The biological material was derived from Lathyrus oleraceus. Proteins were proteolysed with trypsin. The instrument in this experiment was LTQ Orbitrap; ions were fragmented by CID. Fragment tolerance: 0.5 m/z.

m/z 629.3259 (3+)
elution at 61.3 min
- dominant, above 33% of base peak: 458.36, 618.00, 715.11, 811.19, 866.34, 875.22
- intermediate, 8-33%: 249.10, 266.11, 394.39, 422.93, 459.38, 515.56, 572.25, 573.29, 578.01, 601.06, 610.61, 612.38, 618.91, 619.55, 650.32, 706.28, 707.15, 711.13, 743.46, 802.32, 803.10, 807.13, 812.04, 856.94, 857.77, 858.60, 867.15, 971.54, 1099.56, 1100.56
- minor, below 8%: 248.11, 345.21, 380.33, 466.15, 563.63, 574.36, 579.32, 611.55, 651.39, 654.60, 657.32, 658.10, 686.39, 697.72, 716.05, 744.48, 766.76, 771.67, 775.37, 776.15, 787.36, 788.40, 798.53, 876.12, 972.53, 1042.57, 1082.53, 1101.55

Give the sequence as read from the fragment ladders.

The precursor has m/z 629.3259 and charge 3+, which gives a neutral mass of 1884.956 Da.

The y-ion series, read from the C-terminus, with a start of 19.018 (water plus a proton):
y(n) 345.21: +326.19 = maybe Y + Y
y(n) 458.36: +113.15 = L/I
y(n) 573.29: +114.93 = D
y(n) 686.39: +113.10 = L/I
y(n) 743.46: +57.07 = G
y(n) 971.54: +228.08 = a gap that could be D + L/I, or E + V, or M + P, or N + N
y(n) 1042.57: +71.03 = A
y(n) 1099.56: +56.99 = G
Last y -> MH+ (whole peptide): 786.40 = a stretch of undetermined residues

b-ion series, N-terminus onward, starting at 1.007 (a proton):
b2 266.11: +265.10 = a gap that could be H + K/Q
b4 466.15: +200.04 = a gap that could be A + E, or C + P, or L/I + S, or T + V
b5 579.32: +113.17 = L/I
b6 650.32: +71.00 = A
b7 787.36: +137.04 = H

Partial sequence: {265.10}{200.04}LAHGA{228.08}GLDL{326.19}. L = Leu or Ile.

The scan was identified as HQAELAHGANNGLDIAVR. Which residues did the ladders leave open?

HQ weighs 265.117, for the gap of 265.10.
AE weighs 200.080, for the gap of 200.04.
NN weighs 228.086, for the gap of 228.08.
AVR weighs 326.207, for the gap of 326.19.
Total: 1884.955 Da calculated, 1884.956 Da from the precursor.

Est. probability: 0.99
What each peak is:
345.21 y(3) +AVR
458.36 y(4) +I
573.29 y(5) +D
686.39 y(6) +L
743.46 y(7) +G
971.54 y(9) +NN
1042.57 y(10) +A
1099.56 y(11) +G
654.60 y(13)^2 +AH
711.13 y(14)^2 +L
775.37 y(15)^2 +E
811.19 y(16)^2 +A
875.22 y(17)^2 +Q
266.11 b(2) +HQ
466.15 b(4) +AE
579.32 b(5) +L
650.32 b(6) +A
787.36 b(7) +H
394.39 b(7)^2
422.93 b(8)^2 +G
515.56 b(10)^2 +AN
572.25 b(11)^2 +N
601.06 b(12)^2 +G
657.32 b(13)^2 +L
715.11 b(14)^2 +D
807.13 b(16)^2 +IA
1082.53 y(11)-NH3
248.11 b(2)-H2O
249.10 b(2)-NH3
459.38 y(4) 13C
574.36 y(5) 13C
651.39 b(6) 13C
744.48 y(7) 13C
788.40 b(7) 13C
972.53 y(9) 13C
1100.56 y(11) 13C